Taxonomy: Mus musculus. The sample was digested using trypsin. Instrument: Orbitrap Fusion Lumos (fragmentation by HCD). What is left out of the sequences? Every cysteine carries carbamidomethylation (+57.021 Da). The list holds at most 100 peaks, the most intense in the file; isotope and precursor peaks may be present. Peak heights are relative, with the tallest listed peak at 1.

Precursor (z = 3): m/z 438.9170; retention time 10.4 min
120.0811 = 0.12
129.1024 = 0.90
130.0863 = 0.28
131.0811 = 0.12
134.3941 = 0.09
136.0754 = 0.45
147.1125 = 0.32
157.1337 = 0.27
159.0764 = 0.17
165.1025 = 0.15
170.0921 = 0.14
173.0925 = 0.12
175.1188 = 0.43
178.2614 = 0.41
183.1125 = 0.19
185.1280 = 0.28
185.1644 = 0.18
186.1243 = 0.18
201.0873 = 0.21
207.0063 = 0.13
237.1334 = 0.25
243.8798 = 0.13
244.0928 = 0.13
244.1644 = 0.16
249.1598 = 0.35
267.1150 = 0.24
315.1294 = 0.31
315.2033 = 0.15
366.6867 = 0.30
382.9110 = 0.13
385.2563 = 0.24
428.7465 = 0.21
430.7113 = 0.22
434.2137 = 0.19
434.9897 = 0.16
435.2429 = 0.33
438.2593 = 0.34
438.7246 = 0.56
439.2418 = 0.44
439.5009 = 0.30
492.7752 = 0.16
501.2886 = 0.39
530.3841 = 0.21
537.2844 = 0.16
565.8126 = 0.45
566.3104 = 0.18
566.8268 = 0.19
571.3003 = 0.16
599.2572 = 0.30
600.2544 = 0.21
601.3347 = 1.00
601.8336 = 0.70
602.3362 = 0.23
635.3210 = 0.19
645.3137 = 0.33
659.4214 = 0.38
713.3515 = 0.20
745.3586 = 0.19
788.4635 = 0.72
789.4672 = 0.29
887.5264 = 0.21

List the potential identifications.
  IAENVEEVKRK (confidence 0.99)

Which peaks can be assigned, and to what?
129.1024 y1-18, 130.0863 y1-17, 147.1125 y1, 157.1337 a2, 185.1280 b2, 315.1294 AEN internal, 492.7752 y8-17^2, 501.2886 y8^2, 530.3841 y4, 565.8126 y9^2, 566.3104 y9^2 isotope, 601.3347 y10^2, 601.8336 y10^2 isotope, 602.3362 y10^2 2nd isotope, 659.4214 y5, 788.4635 y6, 789.4672 y6 isotope, 887.5264 y7